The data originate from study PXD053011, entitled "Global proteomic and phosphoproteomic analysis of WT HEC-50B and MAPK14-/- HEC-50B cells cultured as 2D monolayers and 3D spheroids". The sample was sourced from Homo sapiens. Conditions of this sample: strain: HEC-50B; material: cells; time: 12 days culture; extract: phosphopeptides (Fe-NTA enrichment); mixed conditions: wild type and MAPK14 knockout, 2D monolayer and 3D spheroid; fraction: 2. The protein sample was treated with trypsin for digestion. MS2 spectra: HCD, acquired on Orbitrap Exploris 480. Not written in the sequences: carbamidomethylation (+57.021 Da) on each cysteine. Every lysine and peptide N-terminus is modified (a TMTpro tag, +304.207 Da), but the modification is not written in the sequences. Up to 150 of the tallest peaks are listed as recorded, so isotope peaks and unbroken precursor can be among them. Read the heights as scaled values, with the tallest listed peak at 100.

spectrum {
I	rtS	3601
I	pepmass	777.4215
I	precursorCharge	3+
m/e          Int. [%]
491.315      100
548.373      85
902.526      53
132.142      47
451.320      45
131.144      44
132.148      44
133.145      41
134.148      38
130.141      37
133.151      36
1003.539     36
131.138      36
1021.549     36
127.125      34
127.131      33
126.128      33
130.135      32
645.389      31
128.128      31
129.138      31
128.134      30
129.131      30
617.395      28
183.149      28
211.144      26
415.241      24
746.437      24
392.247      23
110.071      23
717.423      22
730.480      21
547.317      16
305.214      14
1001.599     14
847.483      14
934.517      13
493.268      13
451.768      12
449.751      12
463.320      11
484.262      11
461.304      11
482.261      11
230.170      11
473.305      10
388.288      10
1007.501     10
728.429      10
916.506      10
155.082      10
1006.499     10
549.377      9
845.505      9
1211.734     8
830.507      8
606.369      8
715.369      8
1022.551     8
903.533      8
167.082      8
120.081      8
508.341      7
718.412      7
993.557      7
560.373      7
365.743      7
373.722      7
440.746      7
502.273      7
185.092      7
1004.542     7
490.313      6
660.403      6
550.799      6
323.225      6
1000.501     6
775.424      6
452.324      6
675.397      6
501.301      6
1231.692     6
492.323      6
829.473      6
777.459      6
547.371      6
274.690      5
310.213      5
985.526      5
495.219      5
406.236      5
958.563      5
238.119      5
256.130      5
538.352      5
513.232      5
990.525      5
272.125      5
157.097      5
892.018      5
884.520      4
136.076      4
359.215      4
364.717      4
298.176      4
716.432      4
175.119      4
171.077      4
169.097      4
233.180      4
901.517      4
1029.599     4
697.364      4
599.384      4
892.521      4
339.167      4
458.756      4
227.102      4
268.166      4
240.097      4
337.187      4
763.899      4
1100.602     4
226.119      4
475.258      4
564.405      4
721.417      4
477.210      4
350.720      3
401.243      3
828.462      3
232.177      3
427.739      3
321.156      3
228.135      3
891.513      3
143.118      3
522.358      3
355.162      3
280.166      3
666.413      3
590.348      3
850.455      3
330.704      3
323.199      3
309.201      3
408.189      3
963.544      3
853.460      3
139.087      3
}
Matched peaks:
ion	m/z
b2	491.32
y2	548.37
y6-H3PO4	902.53
reporter	132.14
y1	451.32
reporter	131.14
reporter	132.15
reporter	133.15
reporter	134.15
reporter	130.14
reporter	133.15
b8-H2O	1003.54
reporter	131.14
b8	1021.55
reporter	127.13
reporter	127.13
reporter	126.13
reporter	130.14
b4	645.39
reporter	128.13
reporter	129.14
reporter	128.13
reporter	129.13
y3-H3PO4	617.40
PL-CO internal	183.15
PL internal	211.14
b5	746.44
b1	392.25
y4-H3PO4	730.48
tag ion	305.21
y7-H3PO4	1001.60
b6	847.48
b7	934.52
y6-H3PO4++	451.77
a2	463.32
PLVGD internal	482.26
b2-H2O	473.31
b5-H2O	728.43
b7-H2O	916.51
PG internal	155.08
y2 isotope	549.38
y5-H3PO4	845.51
y9-H3PO4	1211.73
y9-H3PO4++	606.37
y3	715.37
b8 isotope	1022.55
y6-H3PO4 isotope	903.53
SP-H2O internal	167.08
a8	993.56
a3	560.37
y4-H3PO4++	365.74
SP internal	185.09
b8-H2O isotope	1004.54
y6	1000.50
y1 isotope	452.32
y7-H3PO4++	501.30
b10	1231.69
b2 isotope	492.32
b6-H2O	829.47
y2++	274.69
PLV internal	310.21
PGT-H2O internal	238.12
PGT internal	256.13
SSP internal	272.13
VG internal	157.10
SPL internal	298.18
y3-H2O	697.36
y4	828.46
SPL-H2O internal	280.17
y3-H3PO4++	309.20
Top candidate: SVPGTTSSPLVGDIS[+79.9663]PK
Confidence: 99%
Alternative assignments: nothing close
Modifications: phosphorylation on S15
Chemical formula: C87[13C]14H171N20[15N]4O35P
Theoretical neutral mass: 2329.2427 Da
Precursor mass error: -0.0 ppm
Matched intensity: 75%
Bonds covered: 13 of 16
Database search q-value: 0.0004
Protein: Sex comb on midleg-like protein 2 (SCML2, Q9UQR0)
Taxon: Homo sapiens
Stretches of unproven order: P3-G4, P9-L10, G12-D13